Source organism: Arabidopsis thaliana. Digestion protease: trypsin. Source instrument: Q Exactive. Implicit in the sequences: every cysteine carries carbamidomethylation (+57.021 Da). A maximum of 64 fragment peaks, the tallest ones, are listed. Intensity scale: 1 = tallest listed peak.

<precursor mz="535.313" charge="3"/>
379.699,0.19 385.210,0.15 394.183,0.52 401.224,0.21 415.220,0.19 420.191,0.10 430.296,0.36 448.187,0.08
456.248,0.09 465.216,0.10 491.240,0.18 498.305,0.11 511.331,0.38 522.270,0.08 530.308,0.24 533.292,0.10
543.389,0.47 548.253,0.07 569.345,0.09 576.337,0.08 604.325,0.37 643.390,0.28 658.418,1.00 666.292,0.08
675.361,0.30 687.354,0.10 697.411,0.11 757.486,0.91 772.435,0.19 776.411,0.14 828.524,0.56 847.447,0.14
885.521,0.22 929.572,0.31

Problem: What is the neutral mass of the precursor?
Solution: 1602.917 Da = 3 × (m/z − 1.00728).

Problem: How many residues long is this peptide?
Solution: Length: 16 residues.

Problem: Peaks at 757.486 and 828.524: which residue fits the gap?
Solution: Here the gap is 71.038, a match for alanine (A) with its residue mass of 71.037.

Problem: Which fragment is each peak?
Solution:
ion	m/z
y(5)	543.389
y(6) +D	658.418
y(7) +V	757.486
y(8) +A	828.524
y(9) +T	929.572
b(4)	394.183
b(5) +P	491.240
b(6) +I	604.325
b(7) +A	675.361
b(8) +T	776.411
b(9) +A	847.447
b(8)-H2O++	379.699
b(9)-H2O++	415.220
b(11)-H2O++	522.270
internal-VDIG	385.210

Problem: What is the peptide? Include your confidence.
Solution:
1) ANHAPIATAVDIGILK (confident, 99%)

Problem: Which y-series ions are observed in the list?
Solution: y5, y6, y7, y8 and y9.

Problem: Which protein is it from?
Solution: ATP synthase epsilon chain, chloroplastic (atpE, P09468), residues 35 to 50.

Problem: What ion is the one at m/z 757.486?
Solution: The peak at m/z 757.486 comes from y(7), that is, the last 7 residues (VDIGILK), charge 1+.

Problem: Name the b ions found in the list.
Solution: b4, b5, b6, b7, b8 and b9.